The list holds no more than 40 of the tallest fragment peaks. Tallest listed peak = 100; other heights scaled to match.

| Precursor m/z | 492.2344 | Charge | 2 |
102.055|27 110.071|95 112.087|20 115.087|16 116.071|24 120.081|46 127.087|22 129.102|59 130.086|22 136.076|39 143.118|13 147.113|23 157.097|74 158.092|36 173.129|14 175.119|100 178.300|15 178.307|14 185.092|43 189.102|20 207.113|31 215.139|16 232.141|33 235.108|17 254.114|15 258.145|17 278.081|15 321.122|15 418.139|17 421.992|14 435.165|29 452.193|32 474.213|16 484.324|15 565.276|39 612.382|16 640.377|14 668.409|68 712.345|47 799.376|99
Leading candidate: SPSFINM(+31.99)R (0.90)
Mods: dioxidation on M7
Error: +0.0 ppm
Observed mass: 982.454 Da
Residues whose order the peaks leave open: S1-P2, N6-M7
Peaks accounted for: 175.119 y1+ +R, 452.193 y3+ +NM(+31.99), 565.276 y4+ +I, 712.345 y5+ +F, 799.376 y6+ +S, 185.092 b2+ +SP, 158.092 y1-NH3+, 321.122 y2-NH3+, 435.165 y3-NH3+, 254.114 b3-H2O+, 157.097 a2+, 207.113 internal SF-CO, 235.108 internal SF, 278.081 internal NM(+31.99), 112.087 R-NH3 immonium, 120.081 F immonium

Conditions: The sample was sourced from Scylla paramamosain. Gill proteins extracted with 8 M urea and sonication, cleaned up, separated by SDS-PAGE in five fractions, in-gel trypsin digestion, fractions pooled; C18 nanoLC with 194 min gradient on Orbitrap Fusion Lumos, DDA HCD; MaxQuant LFQ. Proteins were subjected to digestion with trypsin. MS instrument: Orbitrap Fusion Lumos | fragmentation: HCD.